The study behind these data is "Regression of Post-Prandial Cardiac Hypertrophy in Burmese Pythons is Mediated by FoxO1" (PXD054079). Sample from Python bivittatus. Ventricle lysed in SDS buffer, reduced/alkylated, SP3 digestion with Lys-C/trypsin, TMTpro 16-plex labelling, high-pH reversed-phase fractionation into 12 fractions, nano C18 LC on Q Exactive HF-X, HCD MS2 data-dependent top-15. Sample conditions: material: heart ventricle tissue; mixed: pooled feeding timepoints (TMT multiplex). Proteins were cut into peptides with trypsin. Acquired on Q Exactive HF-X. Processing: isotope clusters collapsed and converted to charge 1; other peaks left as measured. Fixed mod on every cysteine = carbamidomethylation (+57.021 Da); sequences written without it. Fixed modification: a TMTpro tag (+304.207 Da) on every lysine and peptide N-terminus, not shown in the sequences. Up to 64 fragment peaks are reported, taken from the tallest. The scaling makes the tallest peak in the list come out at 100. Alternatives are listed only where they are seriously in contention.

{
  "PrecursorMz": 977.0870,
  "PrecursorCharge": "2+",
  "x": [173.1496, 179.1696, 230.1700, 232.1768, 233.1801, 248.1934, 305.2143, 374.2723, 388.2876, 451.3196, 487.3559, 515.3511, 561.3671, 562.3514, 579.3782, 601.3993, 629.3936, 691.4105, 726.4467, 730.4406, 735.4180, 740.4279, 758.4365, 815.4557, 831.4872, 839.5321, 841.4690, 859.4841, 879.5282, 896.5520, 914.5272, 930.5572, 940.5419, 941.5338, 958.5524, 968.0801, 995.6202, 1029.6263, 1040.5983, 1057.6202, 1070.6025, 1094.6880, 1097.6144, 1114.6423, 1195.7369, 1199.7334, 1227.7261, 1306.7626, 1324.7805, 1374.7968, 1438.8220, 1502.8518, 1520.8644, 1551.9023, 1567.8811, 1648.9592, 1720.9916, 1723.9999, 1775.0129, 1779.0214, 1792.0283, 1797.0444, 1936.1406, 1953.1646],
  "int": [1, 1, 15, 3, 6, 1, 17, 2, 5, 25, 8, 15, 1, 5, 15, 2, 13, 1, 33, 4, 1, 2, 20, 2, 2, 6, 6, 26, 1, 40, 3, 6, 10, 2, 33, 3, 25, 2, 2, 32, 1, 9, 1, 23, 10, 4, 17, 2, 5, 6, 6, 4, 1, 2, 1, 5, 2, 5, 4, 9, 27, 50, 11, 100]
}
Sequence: PLNETVVGIFQK
Chance of being right: 55%
Other possibilities: PLNETVVGLFQK, probability 40%
These differ only by I and L, which have the same mass.
What each peak is (best match): y1 451.3196, y2 579.3782, y3 726.4467, y4 839.5321, y5 896.5520, y6 995.6202, y7 1094.6880, y8 1195.7369, y9 1324.7805, y10 1438.8220, y11 1551.9023, b2 515.3511, b3 629.3936, b4 758.4365, b5 859.4841, b6 958.5524, b7 1057.6202, b8 1114.6423, b9 1227.7261, b10 1374.7968, b11 1502.8518, y2-H2O 561.3671, y2-NH3 562.3514, y5-NH3 879.5282, y9-H2O 1306.7626, b4-H2O 740.4279, b5-H2O 841.4690, b6-H2O 940.5419, b6-NH3 941.5338, b7-NH3 1040.5983, b8-NH3 1097.6144, a1 374.2723, a2 487.3559, a3 601.3993, a4 730.4406, a5 831.4872, a6 930.5572, a7 1029.6263, a9 1199.7334, precursor-H2O 2+ 968.0801, precursor 1953.1646, cleaved tag 305.2143